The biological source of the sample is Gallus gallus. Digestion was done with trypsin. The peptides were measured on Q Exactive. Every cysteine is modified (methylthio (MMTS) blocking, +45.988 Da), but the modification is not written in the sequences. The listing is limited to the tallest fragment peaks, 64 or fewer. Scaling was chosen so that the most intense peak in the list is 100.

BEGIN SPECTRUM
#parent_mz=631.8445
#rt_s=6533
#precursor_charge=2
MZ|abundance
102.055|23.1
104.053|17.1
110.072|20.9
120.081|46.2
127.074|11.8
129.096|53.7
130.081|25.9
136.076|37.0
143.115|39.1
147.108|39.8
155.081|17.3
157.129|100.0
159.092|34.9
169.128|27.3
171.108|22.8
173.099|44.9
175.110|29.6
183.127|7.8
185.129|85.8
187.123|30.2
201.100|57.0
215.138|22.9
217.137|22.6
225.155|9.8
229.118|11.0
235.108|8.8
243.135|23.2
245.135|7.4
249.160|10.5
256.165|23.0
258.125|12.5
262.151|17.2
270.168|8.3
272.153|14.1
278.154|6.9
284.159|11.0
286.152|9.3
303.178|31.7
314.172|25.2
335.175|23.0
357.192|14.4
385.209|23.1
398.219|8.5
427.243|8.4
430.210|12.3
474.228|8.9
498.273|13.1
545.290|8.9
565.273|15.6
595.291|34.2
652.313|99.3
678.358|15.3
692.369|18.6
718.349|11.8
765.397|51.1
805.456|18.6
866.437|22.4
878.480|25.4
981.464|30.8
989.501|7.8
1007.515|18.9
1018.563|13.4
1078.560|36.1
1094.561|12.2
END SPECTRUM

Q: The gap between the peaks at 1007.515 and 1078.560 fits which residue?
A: The residue matching the gap of 71.045 is alanine (A), residue mass 71.037.

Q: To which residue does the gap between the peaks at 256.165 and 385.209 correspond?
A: Gap 129.044: glutamate (E), residue mass 129.043.

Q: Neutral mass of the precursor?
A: (m/z − 1.00728) × 2 = 1261.674 Da.

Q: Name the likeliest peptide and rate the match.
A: ALAELIGPYGMK
Probability correct: 99%

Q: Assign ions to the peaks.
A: 102.055 -> Imm-E | 104.053 -> Imm-M | 136.076 -> Imm-Y | 185.129 -> b2 | 256.165 -> b3 | 278.154 -> y2 | 314.172 -> int. LAE | 335.175 -> y3 | 385.209 -> b4 | 595.291 -> y5 | 652.313 -> y6 | 765.397 -> y7 | 878.480 -> y8 | 1007.515 -> y9 | 1078.560 -> y10

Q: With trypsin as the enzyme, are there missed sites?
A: There are none.

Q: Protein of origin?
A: NCK associated protein 1 like (NCKAP1L, A0A8V1A8Y4), residues 903 to 914 (other genes whose proteins hold it: 1).

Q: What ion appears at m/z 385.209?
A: m/z 385.209 represents b4, namely the first 4 residues (ALAE), charge 1+.